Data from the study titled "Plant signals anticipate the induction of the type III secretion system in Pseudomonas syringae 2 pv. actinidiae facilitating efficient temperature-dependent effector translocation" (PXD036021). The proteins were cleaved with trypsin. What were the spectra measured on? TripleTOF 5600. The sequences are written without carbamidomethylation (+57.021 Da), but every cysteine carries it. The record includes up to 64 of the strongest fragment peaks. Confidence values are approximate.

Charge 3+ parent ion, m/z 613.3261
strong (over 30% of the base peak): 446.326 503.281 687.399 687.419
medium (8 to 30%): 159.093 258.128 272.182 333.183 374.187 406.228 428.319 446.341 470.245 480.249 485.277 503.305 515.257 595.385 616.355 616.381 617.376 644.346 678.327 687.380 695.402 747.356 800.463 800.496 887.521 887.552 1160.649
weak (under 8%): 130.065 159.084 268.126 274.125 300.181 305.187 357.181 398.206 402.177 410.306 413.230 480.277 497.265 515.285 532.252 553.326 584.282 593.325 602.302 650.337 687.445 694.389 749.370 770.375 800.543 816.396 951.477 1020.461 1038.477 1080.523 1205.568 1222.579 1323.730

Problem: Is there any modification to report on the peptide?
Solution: No, none to report.

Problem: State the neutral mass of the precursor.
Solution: M = (m/z − 1.00728) × 3 = 1836.956 Da.

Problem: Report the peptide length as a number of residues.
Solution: A total of 17 residues.

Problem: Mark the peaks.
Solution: y3 = 305.187; y4 = 406.228; y5 = 503.281; y6 = 616.355; y7 = 687.399; y8 = 800.496; y9 = 887.521; y11 = 1160.649; b4 = 402.177; b5 = 515.257; b6 = 678.327; b9 = 1038.477; b11 = 1222.579; y5-H2O = 485.277; b7-H2O = 747.356; b9-H2O = 1020.461; imm W = 159.093

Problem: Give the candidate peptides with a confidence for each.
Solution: {"GSAWLYSWSLAIPTSAK": 0.99}

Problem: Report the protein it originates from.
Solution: Sugar ABC transporter substrate-binding protein (YA0595_06975, A0AAW4DXH0), residues 297 to 313 (not unique: other genes encoding it, 1).

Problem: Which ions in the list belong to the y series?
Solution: y3, y4, y5, y6, y7, y8, y9 and y11.

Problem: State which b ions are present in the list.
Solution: b4, b5, b6, b9 and b11.